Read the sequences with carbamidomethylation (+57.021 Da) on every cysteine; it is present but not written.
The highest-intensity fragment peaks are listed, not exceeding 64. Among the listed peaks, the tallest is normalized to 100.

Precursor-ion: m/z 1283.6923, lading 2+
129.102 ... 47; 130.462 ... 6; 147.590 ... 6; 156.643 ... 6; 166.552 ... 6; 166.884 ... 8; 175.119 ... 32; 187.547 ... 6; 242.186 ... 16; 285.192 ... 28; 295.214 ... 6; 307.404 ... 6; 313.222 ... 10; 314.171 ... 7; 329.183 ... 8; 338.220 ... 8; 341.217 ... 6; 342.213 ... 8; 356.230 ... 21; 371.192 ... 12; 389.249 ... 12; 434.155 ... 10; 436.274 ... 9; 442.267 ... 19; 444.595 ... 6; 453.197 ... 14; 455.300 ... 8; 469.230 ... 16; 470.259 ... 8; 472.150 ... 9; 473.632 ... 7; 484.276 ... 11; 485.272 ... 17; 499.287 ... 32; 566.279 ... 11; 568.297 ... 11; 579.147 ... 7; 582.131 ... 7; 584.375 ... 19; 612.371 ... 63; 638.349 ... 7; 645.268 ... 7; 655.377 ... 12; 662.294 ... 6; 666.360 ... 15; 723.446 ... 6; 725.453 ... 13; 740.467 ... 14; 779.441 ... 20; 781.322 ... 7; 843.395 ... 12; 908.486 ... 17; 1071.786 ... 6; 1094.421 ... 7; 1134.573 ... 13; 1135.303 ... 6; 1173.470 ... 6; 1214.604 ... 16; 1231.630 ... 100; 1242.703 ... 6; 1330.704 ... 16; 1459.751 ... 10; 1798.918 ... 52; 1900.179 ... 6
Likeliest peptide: (carb)-LKAELGIPLEEVPPEEINYLTR (confidence 0.99)
Modifications: carbamylation on the N-terminus | Molecular formula: C116H188N28O37 | Calculated monoisotopic mass: 2565.3690 Da | Matched intensity: 58% | Organism: Homo sapiens | Measured neutral mass: 2565.370 Da
Explained peaks: 175.119: y1; 389.249: y3; 666.360: y5; 779.441: y6; 908.486: y7; 1134.573: y9; 1231.630: y10; 1330.704: y11; 1459.751: y12; 1798.918: y15; 285.192: b2; 356.230: b3; 485.272: b4; 655.377: b6; 1214.604: y10-NH3; 338.220: b3-H2O; 638.349: b6-NH3; 129.102: a1; 314.171: int(AEL); 329.183: int(KAE); 371.192: int(AELG); 442.267: int(KAEL); 453.197: int(PPEE); 469.230: int(PLEE); 566.279: int(PPEEI); 568.297: int(PLEEV)

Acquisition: Sample origin: Homo sapiens. Sample details: clinical group: histologically normal; time: fetal; material: ovary; extract: basic reversed-phase peptide fractionation; method: basic reversed-phase fractionation, LTQ Orbitrap Velos; fraction: 25. For digestion, trypsin was used. The peptide ions were fragmented by HCD.